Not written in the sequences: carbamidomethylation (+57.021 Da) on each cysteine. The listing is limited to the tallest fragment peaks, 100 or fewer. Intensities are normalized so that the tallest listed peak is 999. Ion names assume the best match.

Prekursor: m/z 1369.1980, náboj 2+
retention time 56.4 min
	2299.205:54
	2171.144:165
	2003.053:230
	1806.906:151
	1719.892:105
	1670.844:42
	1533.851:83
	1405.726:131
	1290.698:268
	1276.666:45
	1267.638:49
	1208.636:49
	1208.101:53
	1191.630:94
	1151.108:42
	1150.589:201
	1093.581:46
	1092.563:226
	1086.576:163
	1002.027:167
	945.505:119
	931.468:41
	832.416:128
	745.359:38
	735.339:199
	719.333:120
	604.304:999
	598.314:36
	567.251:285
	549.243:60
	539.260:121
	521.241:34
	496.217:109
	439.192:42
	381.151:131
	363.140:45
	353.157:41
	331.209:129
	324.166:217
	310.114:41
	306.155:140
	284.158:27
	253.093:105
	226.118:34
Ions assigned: {"int GAP": 226.12, "int HN[Deamidated]": 253.09, "int PVS": 284.16, "b3-H2O": 306.16, "int HN[Deamidated]G": 310.11, "b3": 324.17, "y3": 331.21, "int HN[Deamidated]GA": 381.15, "b4": 439.19, "b5": 496.22, "a6": 539.26, "b6-H2O": 549.24, "b6": 567.25, "y6": 604.30, "y7": 719.33, "b8": 735.34, "y8": 832.42, "b10": 931.47, "y9": 945.51, "y19^2": 1002.03, "y10": 1092.56, "y11": 1191.63, "y25-NH3^2": 1267.64, "y12": 1290.70, "y13": 1405.73, "y14": 1533.85, "y16": 1719.89, "y17": 1806.91, "y19": 2003.05, "y21": 2171.14, "y23": 2299.21}
Top hit: SVHN[Deamidated]GAPAPVSGEKDVVFLLDGSEGVR [high, 99%]
Formula: C119H189N33O41
Calculated monoisotopic mass: 2736.3719 Da
Precursor mass error: +3.5 ppm
Share of listed intensity explained: 85%
Cleavages seen: 17 of 26
Protein: Collagen alpha-3(VI) chain (COL6A3, P12111)
Taxon: Homo sapiens
Measured neutral mass: 2736.381 Da

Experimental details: Taxonomy: Homo sapiens. Cryo-milled skin was extracted step-wise into a cellular fraction (NaCl/CHAPS), a soluble ECM fraction (chaotrope) and an insoluble ECM fraction (CNBr digest). Each fraction was digested by FASP with trypsin and analysed by nanoLC C18 120-min gradient on an LTQ Orbitrap Velos with top-20 CID. Sample conditions: material: skin, inner arm (sun-protected). Digestion enzyme: trypsin. Acquisition was done on LTQ Orbitrap Velos.